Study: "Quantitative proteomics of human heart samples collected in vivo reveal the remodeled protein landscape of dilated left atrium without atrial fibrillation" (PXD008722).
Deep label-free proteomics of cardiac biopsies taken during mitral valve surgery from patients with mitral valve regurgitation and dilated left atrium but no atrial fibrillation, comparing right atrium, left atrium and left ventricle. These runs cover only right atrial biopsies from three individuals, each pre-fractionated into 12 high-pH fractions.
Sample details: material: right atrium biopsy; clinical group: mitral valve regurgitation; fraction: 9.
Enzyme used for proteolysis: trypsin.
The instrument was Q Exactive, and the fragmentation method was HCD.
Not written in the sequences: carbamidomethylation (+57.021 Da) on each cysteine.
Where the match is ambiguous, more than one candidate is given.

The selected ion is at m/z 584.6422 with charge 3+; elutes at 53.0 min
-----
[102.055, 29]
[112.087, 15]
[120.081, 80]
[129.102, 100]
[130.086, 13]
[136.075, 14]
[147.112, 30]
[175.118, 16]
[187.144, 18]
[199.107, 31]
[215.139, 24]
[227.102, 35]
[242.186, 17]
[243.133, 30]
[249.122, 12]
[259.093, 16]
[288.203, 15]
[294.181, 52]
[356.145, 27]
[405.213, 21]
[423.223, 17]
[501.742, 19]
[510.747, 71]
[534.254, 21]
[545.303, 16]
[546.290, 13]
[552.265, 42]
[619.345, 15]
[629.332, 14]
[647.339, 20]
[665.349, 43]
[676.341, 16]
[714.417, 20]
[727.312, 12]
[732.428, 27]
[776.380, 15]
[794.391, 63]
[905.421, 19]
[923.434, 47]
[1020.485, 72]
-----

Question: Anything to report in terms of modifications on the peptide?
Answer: Yes, it is modified: deamidation on Q9.

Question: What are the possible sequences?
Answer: {"IKIEFTPEQ[Deamidated]IEEFK": "99%"}

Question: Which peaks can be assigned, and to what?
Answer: y1-H2O at 129.102, Imm-F at 120.081, y8 at 1020.485, y8++ at 510.747, y6 at 794.391, y2 at 294.181, y7 at 923.434, y5 at 665.349, y4 at 552.265, internal PE at 227.102, internal TP at 199.107, internal IE at 243.133, y1 at 147.112, Imm-E at 102.055, internal PEQ[Deamidated] at 356.145, b6 at 732.428, internal IE-CO at 215.139, y4-H2O at 534.254, y3-H2O at 405.213, y5-H2O at 647.339, b6-H2O at 714.417, y8-H2O++ at 501.742, y7-H2O at 905.421, y3 at 423.223, b2 at 242.186, internal EQ[Deamidated] at 259.093, y6-H2O at 776.380, y1-NH3 at 130.086, internal PEQ[Deamidated]IEE at 727.312, internal FT at 249.122

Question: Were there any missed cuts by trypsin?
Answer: The missed-cleavage count is 1, with no cut after K2.

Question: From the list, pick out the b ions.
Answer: b2 and b6.